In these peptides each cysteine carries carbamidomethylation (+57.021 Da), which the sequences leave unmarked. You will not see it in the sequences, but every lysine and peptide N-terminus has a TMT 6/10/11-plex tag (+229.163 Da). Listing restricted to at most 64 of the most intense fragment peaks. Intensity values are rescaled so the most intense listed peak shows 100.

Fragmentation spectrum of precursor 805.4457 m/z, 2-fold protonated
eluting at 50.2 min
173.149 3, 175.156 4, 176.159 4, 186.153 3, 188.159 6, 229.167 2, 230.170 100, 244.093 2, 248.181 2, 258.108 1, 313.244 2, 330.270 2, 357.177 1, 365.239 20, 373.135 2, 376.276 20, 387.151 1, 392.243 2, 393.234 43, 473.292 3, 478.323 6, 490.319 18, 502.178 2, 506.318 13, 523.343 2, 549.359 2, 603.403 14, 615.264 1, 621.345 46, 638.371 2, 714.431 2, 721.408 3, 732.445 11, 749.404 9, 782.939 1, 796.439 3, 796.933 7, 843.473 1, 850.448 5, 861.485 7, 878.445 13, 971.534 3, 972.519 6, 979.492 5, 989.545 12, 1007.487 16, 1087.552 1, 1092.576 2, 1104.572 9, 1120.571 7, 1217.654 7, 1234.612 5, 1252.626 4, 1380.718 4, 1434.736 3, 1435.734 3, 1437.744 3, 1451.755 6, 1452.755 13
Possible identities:
* YIDQEELNK: almost certain, 99%
PTMs: only the fixed ones
Chemical formula: C66[13C]8H118N14[15N]2O23
Theoretical neutral mass: 1608.8765 Da
Precursor mass error: +0.2 ppm
Intensity explained: 85%
Backbone bonds with an ion: 8 of 8
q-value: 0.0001
Observed mass: 1608.877 Da
Order not fixed by the main ion series: none
Peak assignments:
y1 376.276
y2 490.319
y3 603.403
y4 732.445
y5 861.485
y6 989.545
y7 1104.572
y8 1217.654
b1 393.234
b2 506.318
b3 621.345
b4 749.404
b5 878.445
b6 1007.487
b7 1120.571
b8 1234.612
y2-NH3 473.292
y4-H2O 714.431
y5-H2O 843.473
y6-H2O 971.534
y6-NH3 972.519
y7-NH3 1087.552
a1 365.239
a2 478.323
a4 721.408
a5 850.448
a6 979.492
a7 1092.576
prec-H2O++ 796.439
prec-NH3++ 796.933
internal DQ 244.093
internal QE 258.108
internal IDQ 357.177
internal DQE 373.135
internal QEE 387.151
internal DQEE 502.178
tag ion 230.170

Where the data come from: Species listed for the study: Homo sapiens and Mus musculus. Recorded for this sample: method: TMT isobaric labelling, high pH reversed-phase fractionation, nanoLC-MS/MS DDA; fraction: fraction 11. The sample was digested using trypsin. MS/MS fragmentation: HCD.